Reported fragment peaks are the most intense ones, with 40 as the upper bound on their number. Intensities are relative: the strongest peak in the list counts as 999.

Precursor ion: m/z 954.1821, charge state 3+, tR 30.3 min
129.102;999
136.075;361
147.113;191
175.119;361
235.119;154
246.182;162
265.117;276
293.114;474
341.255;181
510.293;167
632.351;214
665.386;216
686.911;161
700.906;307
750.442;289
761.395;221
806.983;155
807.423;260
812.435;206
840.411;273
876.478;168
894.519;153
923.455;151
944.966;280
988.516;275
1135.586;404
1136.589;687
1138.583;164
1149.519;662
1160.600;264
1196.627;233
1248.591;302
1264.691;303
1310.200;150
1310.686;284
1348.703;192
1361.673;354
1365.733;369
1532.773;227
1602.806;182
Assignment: KIVEAGGKQPHLAAVLVGHDGGSETYVK 90%
Modified residues: none
Calculated mass: 2859.5243 Da
Precursor mass error: +0.1 ppm
Share of listed intensity explained: 46%
Bonds covered: 12 of 27
Protein: Bifunctional protein FolD (folD, A0A0S3UI34)
Organism: Prevotella intermedia
Observed mass: 2859.524 Da
Order not fixed by the main ion series: K1-V3, E4-A5, G6-L12, G18-D20, G21-E24, T25-Y26
Interpreted peaks:
147.11 → y1
246.18 → y2
510.29 → y4
840.41 → y8
1149.52 → y11
1248.59 → y12
1361.67 → y13
1602.81 → y16
1160.60 → y23++
341.26 → b3
665.39 → b13++
700.91 → b14++
750.44 → b15++
806.98 → b16++
129.10 → y1-H2O
1348.70 → b27-H2O++
136.08 → imm(Y)
Likely interfering peptide: YEFTTKFNIENNTKR [z=2] - y1 175.12, b2 293.11, y5 632.35, y6 761.40, y8 988.52, y9 1135.59

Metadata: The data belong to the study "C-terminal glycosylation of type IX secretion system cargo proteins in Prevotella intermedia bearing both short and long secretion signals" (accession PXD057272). The sample is from Prevotella intermedia ATCC 25611 = DSM 20706. Sample details: strain: ATCC 25611; medium: brain-heart infusion and tryptic soy broth with hemin, vitamin K and cysteine; time: 24 h growth. Peptides were generated by digestion with trypsin. The instrument used was Orbitrap Fusion Lumos.